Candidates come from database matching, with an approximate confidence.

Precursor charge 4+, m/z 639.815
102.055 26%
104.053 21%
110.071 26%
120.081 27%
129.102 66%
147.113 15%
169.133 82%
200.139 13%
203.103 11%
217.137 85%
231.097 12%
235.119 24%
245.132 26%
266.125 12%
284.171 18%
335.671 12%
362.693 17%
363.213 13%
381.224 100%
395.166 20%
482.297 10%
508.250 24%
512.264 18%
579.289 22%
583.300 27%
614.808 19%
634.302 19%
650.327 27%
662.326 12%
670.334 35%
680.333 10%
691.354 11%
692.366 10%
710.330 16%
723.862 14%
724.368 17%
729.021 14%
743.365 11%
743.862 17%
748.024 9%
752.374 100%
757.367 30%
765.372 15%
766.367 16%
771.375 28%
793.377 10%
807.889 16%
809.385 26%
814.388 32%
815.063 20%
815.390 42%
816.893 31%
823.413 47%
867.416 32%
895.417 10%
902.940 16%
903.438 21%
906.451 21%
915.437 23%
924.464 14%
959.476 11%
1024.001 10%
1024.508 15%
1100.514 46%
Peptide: LMAGHELATEGFAKGQTGSSAMPHK
Estimated confidence: very high
Modifications: none | Formula: C109H174N32O35S2 | Explained intensity: 79% | Backbone bonds with an ion: 20 of 24 | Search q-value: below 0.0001 | Protein match: Adenylosuccinate lyase (Amuc_1941, B2UNN8) | Species: Akkermansia muciniphila | Observed mass: 2555.231 Da | Residues the ladder does not order: A3-H5, E10-G11, G15-Q16
Fragment annotation:
y3	381.22
b7	752.37
a2	217.14
y1-H2O	129.10
b8	823.41
y11	1100.51
y24+++ 13C	815.39
y6	670.33
y8	814.39
y17++	867.42
y16++	816.89
y7	757.37
y23+++	771.38
y13++	650.33
y5	583.30
immonium F	120.08
b2	245.13
immonium E	102.06
immonium H	110.07
int. PH	235.12
y9	915.44
y18++ 13C	903.44
immonium M	104.05
b9-H2O	906.45
int. AGHE	395.17
y24+++	815.06
y12++	614.81
y2	284.17
y4	512.26
y14++ 13C	724.37
y15-NH3++	743.86
y16-H2O++	807.89
y18++	902.94
y20++ 13C	1024.51
y1	147.11
y14++	723.86
b9	924.46
y3-H2O	363.21
int. AK	200.14
int. AGH	266.13
y6++	335.67
int. TE	231.10
int. TE-CO	203.10
y15-H2O++	743.37
y19++	959.48
y20++	1024.00

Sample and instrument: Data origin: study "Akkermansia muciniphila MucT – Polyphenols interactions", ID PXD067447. The origin of the sample is Akkermansia muciniphila ATCC BAA-835. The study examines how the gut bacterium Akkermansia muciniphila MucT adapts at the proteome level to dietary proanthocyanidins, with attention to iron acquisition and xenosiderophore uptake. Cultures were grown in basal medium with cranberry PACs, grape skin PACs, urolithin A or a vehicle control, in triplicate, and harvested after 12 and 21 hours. Recorded for this sample: strain: MucT (ATCC BAA-835); material: cells; medium: basal medium; treatment: vehicle control; time: 21 h. Proteins were digested with trypsin. Precursors were fragmented using HCD; instrument: Orbitrap Exploris 480.